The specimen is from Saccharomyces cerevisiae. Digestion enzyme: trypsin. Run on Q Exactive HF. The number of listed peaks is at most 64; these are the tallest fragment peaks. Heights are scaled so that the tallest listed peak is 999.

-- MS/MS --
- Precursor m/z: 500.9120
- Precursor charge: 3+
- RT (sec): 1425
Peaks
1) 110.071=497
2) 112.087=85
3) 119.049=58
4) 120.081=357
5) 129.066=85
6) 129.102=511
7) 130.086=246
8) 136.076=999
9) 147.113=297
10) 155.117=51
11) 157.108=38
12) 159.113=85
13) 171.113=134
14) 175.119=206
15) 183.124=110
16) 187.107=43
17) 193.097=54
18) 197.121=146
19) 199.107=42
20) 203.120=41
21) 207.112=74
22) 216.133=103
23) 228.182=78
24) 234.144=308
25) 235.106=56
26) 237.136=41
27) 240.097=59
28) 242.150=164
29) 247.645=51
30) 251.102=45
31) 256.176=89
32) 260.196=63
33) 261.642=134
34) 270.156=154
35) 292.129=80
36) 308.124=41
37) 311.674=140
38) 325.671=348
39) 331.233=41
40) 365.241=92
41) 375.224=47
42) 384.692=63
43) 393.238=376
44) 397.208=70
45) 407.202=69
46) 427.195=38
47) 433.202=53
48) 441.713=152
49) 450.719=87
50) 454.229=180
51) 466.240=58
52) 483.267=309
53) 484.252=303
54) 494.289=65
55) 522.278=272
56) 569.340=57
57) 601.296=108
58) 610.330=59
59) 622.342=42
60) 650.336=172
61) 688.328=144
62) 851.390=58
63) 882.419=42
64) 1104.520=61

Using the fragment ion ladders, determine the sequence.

Given a precursor m/z of 500.9120 and a charge of 3+, the neutral mass equals 1499.714 Da.

Here is the y series, read from the C-terminus and starting from water plus a proton (19.018):
y1 147.113: +128.095 = K
y2 234.144: +87.031 = S
y3 397.208: +163.064 = Y
y4 454.229: +57.021 = G
y5 601.296: +147.067 = F
y6 688.328: +87.032 = S
y7 851.390: +163.062 = Y
Gap from the last y ion to MH+: 649.33 = a gap that this step does not resolve

b-ion ladder, read starting at the N-terminus, from a single proton (1.007):
b2 256.176: +255.169 = a gap, perhaps R + V
b3 393.238: +137.062 = H
b4 522.278: +129.040 = E
b5 650.336: +128.058 = Q
b 1104.520: +454.184 = a gap that this step does not resolve
From the final b ion to the whole peptide (MH+ minus water): 378.19 = a gap that this step does not resolve

So far the sequence reads [255.169]HEQYSFGYSK, with masses in place of the unread parts.

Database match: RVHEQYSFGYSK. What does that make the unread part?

255.169 = RV (calculated 255.170)
Its calculated mass is 1499.716 Da, and the precursor gives 1499.714.

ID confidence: confident
Fragment annotation:
y1: 147.11
y2: 234.14
y3: 397.21
y3 2+: 199.11
y4: 454.23
y5: 601.30
y6: 688.33
y7: 851.39
b2: 256.18
b3: 393.24
b3 2+: 197.12
b4: 522.28
b4 2+: 261.64
b5: 650.34
b5 2+: 325.67
b6 2+: 407.20
b7 2+: 450.72
b9: 1104.52
y1-H2O: 129.10
y1-NH3: 130.09
y2-H2O: 216.13
b2-NH3 2+: 120.08
b3-H2O: 375.22
b7-H2O: 882.42
b7-H2O 2+: 441.71
a2: 228.18
a3: 365.24
a5: 622.34
int(SF-CO): 207.11
int(SF): 235.11
int(VH): 237.14
int(YS): 251.10
int(QY): 292.13
int(GYS): 308.12
immonium H: 110.07
immonium R-NH3: 112.09
immonium Y: 136.08